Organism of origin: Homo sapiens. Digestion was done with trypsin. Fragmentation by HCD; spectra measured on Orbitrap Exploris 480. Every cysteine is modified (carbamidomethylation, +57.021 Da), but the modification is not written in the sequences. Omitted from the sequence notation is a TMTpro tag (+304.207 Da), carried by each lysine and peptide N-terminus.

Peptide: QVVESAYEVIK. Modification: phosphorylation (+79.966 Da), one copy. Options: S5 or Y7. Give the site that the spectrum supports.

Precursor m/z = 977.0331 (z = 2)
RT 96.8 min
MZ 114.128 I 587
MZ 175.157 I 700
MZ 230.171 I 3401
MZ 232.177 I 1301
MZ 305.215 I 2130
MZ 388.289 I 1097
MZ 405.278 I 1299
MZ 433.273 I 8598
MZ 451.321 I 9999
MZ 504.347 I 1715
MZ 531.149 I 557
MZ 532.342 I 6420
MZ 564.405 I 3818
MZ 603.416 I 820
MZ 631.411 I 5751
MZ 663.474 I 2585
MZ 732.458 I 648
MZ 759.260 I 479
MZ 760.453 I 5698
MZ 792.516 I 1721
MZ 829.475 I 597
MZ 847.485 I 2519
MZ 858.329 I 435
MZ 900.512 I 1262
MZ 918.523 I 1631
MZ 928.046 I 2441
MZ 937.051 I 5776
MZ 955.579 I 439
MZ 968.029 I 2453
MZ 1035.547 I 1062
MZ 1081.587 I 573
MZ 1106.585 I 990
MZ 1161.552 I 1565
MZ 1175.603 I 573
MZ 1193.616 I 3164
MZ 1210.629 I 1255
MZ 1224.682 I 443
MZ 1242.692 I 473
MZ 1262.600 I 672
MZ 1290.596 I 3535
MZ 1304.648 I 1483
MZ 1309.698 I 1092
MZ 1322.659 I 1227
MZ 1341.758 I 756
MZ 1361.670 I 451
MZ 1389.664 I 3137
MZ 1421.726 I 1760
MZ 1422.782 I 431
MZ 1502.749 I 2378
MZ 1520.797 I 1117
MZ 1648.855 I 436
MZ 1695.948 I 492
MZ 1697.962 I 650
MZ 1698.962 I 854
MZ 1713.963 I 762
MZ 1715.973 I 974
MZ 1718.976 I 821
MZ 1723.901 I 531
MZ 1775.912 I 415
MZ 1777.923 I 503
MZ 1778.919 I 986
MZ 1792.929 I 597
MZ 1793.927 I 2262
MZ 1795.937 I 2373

The ions b5+ at 847.485, b6+ at 918.523 and y5+ at 1035.547 fit Y7 and not S5. The location is Y7: QVVESAY[Phospho]EVIK.

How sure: very high
Fragment matches: 451.321 [y1+] | 564.405 [y2+] | 663.474 [y3+] | 792.516 [y4+] | 1035.547 [y5+] | 1106.585 [y6+] | 1193.616 [y7+] | 1322.659 [y8+] | 1421.726 [y9+] | 1520.797 [y10+] | 433.273 [b1+] | 532.342 [b2+] | 631.411 [b3+] | 760.453 [b4+] | 847.485 [b5+] | 918.523 [b6+] | 1161.552 [b7+] | 1290.596 [b8+] | 1389.664 [b9+] | 1502.749 [b10+] | 1175.603 [y7-H2O+] | 1304.648 [y8-H2O+] | 829.475 [b5-H2O+] | 900.512 [b6-H2O+] | 405.278 [a1+] | 504.347 [a2+] | 603.416 [a3+] | 732.458 [a4+] | 1262.600 [a8+] | 1361.670 [a9+] | 928.046 [precursor-H3PO4++] | 968.029 [precursor-H2O++] | 531.149 [internal ESAY[Phospho]] | 305.215 [intact tag]